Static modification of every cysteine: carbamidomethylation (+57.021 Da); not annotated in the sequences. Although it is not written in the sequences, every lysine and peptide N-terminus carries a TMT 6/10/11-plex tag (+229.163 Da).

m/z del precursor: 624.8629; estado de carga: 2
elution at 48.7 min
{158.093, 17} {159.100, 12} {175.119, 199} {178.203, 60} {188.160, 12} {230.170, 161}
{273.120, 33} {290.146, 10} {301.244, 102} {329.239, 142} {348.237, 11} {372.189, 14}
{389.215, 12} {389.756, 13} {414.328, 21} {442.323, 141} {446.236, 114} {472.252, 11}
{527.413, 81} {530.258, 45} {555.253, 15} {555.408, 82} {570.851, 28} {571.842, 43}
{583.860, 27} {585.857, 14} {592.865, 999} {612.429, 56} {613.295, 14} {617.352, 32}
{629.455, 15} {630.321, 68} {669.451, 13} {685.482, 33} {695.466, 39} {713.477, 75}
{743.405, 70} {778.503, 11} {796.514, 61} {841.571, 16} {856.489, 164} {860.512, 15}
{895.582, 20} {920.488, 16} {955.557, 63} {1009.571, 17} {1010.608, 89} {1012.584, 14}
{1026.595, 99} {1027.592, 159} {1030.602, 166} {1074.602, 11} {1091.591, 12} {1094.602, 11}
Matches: {"VLIGTM(+15.99)VDR": "99%"}
Elemental formula: C51[13C]4H98N13[15N]O16S | Calculated mass: 1247.7110 Da | Precursor error: +0.2 ppm | Matched intensity: 73% | Cleavages seen: 8 of 8 | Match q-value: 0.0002 | Protein match: Argininosuccinate lyase (Asl, Q91YI0) | Position in protein: 138-146 | Neutral mass: 1247.711 Da | Order not shown by the fragments: none
Matched peaks:
158.093	y1-NH3
175.119	y1
230.170	tag ion
273.120	y2-NH3
290.146	y2
301.244	a1
329.239	b1
372.189	y3-NH3
389.215	y3
414.328	a2
442.323	b2
472.252	y4-CH4SO
527.413	a3
555.408	b3
592.865	precursor-CH4SO++
612.429	b4
630.321	y6-CH4SO
685.482	a5
695.466	b5-H2O
713.477	b5
743.405	y7-CH4SO
796.514	b6-CH4SO
856.489	y8-CH4SO
860.512	b6
895.582	b7-CH4SO
920.488	y8
1010.608	b8-CH4SO
1074.602	b8

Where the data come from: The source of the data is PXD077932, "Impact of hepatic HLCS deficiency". The sample was prepared from Mus musculus. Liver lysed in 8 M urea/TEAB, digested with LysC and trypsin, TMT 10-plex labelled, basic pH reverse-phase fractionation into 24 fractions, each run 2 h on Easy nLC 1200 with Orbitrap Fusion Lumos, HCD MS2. Sample details: run type: fraction series; material: liver; genotype: Hlcs floxed; time: 24 h fasted; tmt mix: eGFP-injected control and iCre-injected Hlcs liver knockout; fraction: 6. Cleavage enzyme: trypsin. Recorded with HCD fragmentation (instrument: Orbitrap Fusion Lumos).